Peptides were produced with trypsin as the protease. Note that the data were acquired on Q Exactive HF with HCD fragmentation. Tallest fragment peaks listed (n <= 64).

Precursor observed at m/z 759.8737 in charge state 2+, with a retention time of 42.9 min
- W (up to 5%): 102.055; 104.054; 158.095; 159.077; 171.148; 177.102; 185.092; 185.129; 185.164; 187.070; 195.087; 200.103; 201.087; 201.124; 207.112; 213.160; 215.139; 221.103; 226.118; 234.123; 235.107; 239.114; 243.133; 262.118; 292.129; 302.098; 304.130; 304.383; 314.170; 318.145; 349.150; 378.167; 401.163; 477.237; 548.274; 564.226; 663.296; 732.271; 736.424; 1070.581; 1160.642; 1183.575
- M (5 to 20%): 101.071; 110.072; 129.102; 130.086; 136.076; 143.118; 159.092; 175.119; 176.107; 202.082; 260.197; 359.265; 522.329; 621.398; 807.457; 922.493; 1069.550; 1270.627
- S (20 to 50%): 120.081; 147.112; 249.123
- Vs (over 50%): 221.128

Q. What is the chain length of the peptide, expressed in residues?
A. Residues: 13.

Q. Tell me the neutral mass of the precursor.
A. Result 1517.733 Da; calc: (m/z − 1.00728) × 2.

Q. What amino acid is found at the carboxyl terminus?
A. K, lysine.

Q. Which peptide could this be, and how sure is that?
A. TFSNFDADVYVLK (confidence 99%)

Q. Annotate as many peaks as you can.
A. 147.112 = y1, 260.197 = y2, 359.265 = y3, 522.329 = y4, 621.398 = y5, 736.424 = y6, 807.457 = y7, 922.493 = y8, 1069.550 = y9, 1270.627 = y11, 249.123 = b2, 129.102 = y1-H2O, 130.086 = y1-NH3, 318.145 = b3-H2O, 221.128 = a2, 159.077 = int(DA-CO), 185.164 = int(VL-CO), 187.070 = int(DA), 202.082 = int(SN), 207.112 = int(FS-CO), 213.160 = int(VL), 234.123 = int(NF-CO), 235.107 = int(FS), 262.118 = int(NF), 302.098 = int(DAD), 349.150 = int(FSN), 378.167 = int(DVY), 477.237 = int(DVYV), 120.081 = imm(F), 136.076 = imm(Y)

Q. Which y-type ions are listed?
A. y1, y2, y3, y4, y5, y6, y7, y8, y9 and y11.